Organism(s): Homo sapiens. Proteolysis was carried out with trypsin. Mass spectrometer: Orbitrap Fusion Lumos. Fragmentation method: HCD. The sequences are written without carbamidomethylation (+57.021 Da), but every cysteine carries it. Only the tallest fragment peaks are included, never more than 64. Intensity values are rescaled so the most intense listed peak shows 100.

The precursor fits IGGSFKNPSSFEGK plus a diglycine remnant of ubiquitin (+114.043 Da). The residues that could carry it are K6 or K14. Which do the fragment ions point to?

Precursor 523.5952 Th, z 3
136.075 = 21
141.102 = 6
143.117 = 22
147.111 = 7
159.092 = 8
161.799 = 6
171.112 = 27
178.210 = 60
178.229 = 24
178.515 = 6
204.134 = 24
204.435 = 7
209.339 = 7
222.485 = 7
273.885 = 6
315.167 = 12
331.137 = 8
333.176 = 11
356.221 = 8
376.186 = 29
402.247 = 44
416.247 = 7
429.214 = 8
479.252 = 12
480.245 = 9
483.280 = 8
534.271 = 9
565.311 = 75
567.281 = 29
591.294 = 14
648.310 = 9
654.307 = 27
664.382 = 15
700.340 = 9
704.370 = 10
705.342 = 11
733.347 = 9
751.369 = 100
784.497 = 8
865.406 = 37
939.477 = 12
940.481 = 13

K6 is the site: IGGSFK(gg)NPSSFEGK. The evidence from y7 2+ at 376.186, y5 at 567.281 and y7 at 751.369 fits K6 and not K14.

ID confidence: 0.99
Interpreted peaks: 143.117 a2 | 147.111 y1 | 171.112 b2 | 204.134 y2 | 315.167 b4 | 333.176 y3 | 376.186 y7 2+ | 480.245 y4 | 567.281 y5 | 654.307 y6 | 704.370 b6 | 733.347 y7-H2O | 751.369 y7 | 865.406 y8